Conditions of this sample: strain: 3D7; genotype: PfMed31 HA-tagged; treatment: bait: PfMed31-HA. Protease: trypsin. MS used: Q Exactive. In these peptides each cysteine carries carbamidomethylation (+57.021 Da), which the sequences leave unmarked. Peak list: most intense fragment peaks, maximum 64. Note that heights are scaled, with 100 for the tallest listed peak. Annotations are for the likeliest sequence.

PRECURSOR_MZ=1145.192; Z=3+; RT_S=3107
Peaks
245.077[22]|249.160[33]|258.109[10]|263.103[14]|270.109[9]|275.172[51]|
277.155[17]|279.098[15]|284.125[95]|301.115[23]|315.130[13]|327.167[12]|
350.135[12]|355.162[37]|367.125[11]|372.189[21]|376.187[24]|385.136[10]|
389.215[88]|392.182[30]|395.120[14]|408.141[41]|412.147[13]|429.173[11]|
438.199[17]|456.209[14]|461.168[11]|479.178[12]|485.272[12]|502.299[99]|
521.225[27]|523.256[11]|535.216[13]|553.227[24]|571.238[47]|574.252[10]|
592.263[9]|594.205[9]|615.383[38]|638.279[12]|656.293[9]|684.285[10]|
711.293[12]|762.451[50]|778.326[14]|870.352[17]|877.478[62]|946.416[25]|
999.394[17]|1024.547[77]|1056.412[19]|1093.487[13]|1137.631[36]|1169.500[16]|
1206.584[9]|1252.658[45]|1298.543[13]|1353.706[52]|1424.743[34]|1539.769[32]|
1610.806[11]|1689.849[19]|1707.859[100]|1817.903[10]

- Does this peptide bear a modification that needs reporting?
  No modifications to list.

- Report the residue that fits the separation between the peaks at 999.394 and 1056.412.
  gap=57.018; residue=glycine (G); residue mass=57.021

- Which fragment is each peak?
  275.172 y(3) | 389.215 y(4) | 502.299 y(5) | 615.383 y(6) | 762.451 y(7) | 877.478 y(8) | 1024.547 y(9) | 1137.631 y(10) | 1252.658 y(11) | 1353.706 y(12) | 1424.743 y(13) | 1539.769 y(14) | 1610.806 y(15) | 1707.859 y(16) | 277.155 b(2) | 392.182 b(3) | 521.225 b(4) | 684.285 b(5) | 870.352 b(7) | 999.394 b(8) | 1056.412 b(9) | 1169.500 b(10) | 1298.543 b(11) | 372.189 y(4)-NH3 | 485.272 y(5)-NH3 | 1689.849 y(16)-H2O | 1817.903 y(17)-H2O | 249.160 a(2) | 656.293 a(5) | 245.077 int(DE) | 258.109 int(EQ) | 263.103 int(FD) | 279.098 int(YD) | 284.125 int(PAD) | 301.115 int(ENG) | 315.130 int(GEQ) | 350.135 int(EYG) | 355.162 int(EQP) | 376.187 int(DLF) | 408.141 int(YDE) | 429.173 int(NGEQ) | 456.209 int(PADAT) | 479.178 int(EYGE) | 523.256 int(LFDF) | 571.238 int(PADATD)

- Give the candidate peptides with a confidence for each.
  * LYDEYGEEGLENGEQPADATDLFDFILNAGK (confident, 99%)

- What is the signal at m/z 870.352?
  Ion b(7) is the peak at m/z 870.352: the first 7 residues (LYDEYGE), charge 1+.

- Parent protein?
  HSP40, subfamily A (PF3D7_1437900, Q8IL88), residues 83 to 113.

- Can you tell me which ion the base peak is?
  Peak m/z 1707.859 -> y(16): the last 16 residues (PADATDLFDFILNAGK), charge 1+.